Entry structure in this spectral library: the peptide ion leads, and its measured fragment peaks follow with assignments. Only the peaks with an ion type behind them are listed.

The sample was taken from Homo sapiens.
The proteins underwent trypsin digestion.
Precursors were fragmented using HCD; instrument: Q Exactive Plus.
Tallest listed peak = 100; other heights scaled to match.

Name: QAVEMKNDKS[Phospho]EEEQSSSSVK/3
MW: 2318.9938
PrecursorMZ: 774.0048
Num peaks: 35
101.07 12 a1+
102.06 11 immonium E
104.05 2 immonium M
129.10 100 y1-H2O+
130.09 29 y1-NH3+
147.11 31 y1+
172.11 23 a2+
182.09 38 b2-H2O+
183.08 10 b2-NH3+
200.10 20 b2+
201.12 4 internal-VE-CO
229.12 15 internal-VE
240.10 5 internal-EQ-H2O
246.18 9 y2+
258.11 3 internal-EQ
260.14 10 internal-MK
281.16 11 b3-H2O+
282.14 12 b3-NH3+
299.17 5 b3+
333.21 9 y3+
358.17 11 internal-KND
410.20 8 b4-H2O+
411.19 16 b4-NH3+
420.25 8 y4+
486.27 10 internal-KNDK
489.21 4 internal-MKND
507.28 5 y5+
594.31 18 y6+
705.33 3 y7-NH3+
722.36 8 y7+
851.40 13 y8+
898.41 3 b8-H2O+
899.40 4 b8-NH3+
980.44 4 y9+
1178.50 10 y11-H3PO4+
How sure: confident, 99%

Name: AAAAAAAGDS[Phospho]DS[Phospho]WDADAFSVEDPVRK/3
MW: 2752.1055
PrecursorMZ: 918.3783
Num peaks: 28
102.06 7 immonium E
112.09 4 immonium R-NH3
115.09 8 a2+
120.08 20 immonium F
129.10 13 y1-H2O+
130.09 4 y1-NH3+
143.08 12 b2+
147.11 5 y1+
159.09 16 immonium W
214.12 11 b3+
244.09 3 internal-AGD
257.16 3 a4+
258.11 3 internal-ADA
285.15 5 b4+
286.19 5 y2-NH3+
303.21 4 y2+
353.23 8 internal-PVR
481.33 6 y4-H2O+
482.31 12 y4-NH3+
499.33 100 y4+
614.36 7 y5+
743.40 8 y6+
842.47 5 y7+
929.51 16 y8+
1076.58 8 y9+
1147.62 8 y10+
1262.62 3 y11+
1333.66 4 y12+
How sure: confident, 99%

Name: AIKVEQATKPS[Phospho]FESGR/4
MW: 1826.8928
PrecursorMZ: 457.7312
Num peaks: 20
101.07 10 immonium Q
102.06 13 immonium E
120.08 24 immonium F
157.13 95 a2+
158.09 10 y1-NH3+
175.12 33 y1+
185.13 14 b2+
232.14 4 y2+
319.17 35 y3+
412.29 4 b4+
445.23 14 y8-H3PO4++
448.21 10 y4+
485.27 4 internal-KVEQ
494.22 4 y8++
531.27 4 y10-H3PO4++
580.25 5 y10++
595.29 11 y5+
659.82 4 y12-H3PO4++
664.30 18 y6-H3PO4+
761.36 100 y7-H3PO4+
How sure: confident, 99%

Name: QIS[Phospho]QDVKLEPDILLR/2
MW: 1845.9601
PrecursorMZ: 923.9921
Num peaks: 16
101.07 21 a1+
102.06 63 immonium E
112.09 16 immonium R-NH3
158.09 19 y1-NH3+
175.12 100 y1+
214.15 11 a2+
224.14 17 b2-H2O+
271.18 16 y2-NH3+
288.20 11 y2+
311.17 47 b3-H3PO4+
514.37 87 y4+
726.45 91 y6+
855.49 49 y7+
968.57 60 y8+
1096.68 40 y9+
1195.73 21 y10+
How sure: confident, 99%

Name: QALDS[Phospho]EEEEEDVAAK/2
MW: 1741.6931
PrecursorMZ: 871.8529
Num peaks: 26
101.07 5 a1+
102.06 23 immonium E
129.10 100 y1-H2O+
130.09 20 y1-NH3+
147.11 46 y1+
172.11 33 a2+
182.09 20 b2-H2O+
183.08 3 b2-NH3+
200.10 23 b2+
200.14 4 y2-H2O+
218.15 30 y2+
289.19 38 y3+
295.18 11 b3-H2O+
296.16 11 b3-NH3+
313.19 13 b3+
370.12 11 internal-EEE-H2O
374.12 4 internal-EED
388.13 4 internal-EEE
388.25 22 y4+
410.20 12 b4-H2O+
503.28 6 y5+
609.25 12 y11-H3PO4++
632.32 9 y6+
761.36 5 y7+
890.40 12 y8+
1019.44 10 y9+
How sure: confident, 99%

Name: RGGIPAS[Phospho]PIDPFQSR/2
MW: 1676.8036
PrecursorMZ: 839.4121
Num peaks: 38
101.07 3 immonium Q
112.09 6 immonium R-NH3
120.08 6 immonium F
157.11 4 y1-H2O+
158.09 5 y1-NH3+
175.12 21 y1+
183.15 2 internal-IP-CO
185.09 1 internal-DP-CO
197.10 1 b2-NH3+
198.09 1 internal-QS-H2O
211.14 1 internal-IP
213.09 3 internal-DP
214.13 1 b2+
216.10 3 internal-QS
245.13 6 y2-NH3+
254.12 1 b3-NH3+
262.15 4 y2+
271.15 2 b3+
276.13 1 internal-FQ
326.17 1 internal-PID
356.24 12 a4+
359.70 1 b8-H3PO4++
367.21 4 b4-NH3+
373.18 10 y3-NH3+
384.23 10 b4+
460.22 1 internal-PFQS
524.33 3 a6+
552.32 1 b6+
616.32 5 y5-H2O+
617.31 7 y5-NH3+
621.35 25 b7-H3PO4+
634.33 100 y5+
749.35 2 y6+
790.42 22 prec-H3PO4++
831.47 3 b9-H3PO4+
946.51 35 b10-H3PO4+
959.49 7 y8+
1044.48 1 b10+
How sure: confident, 99%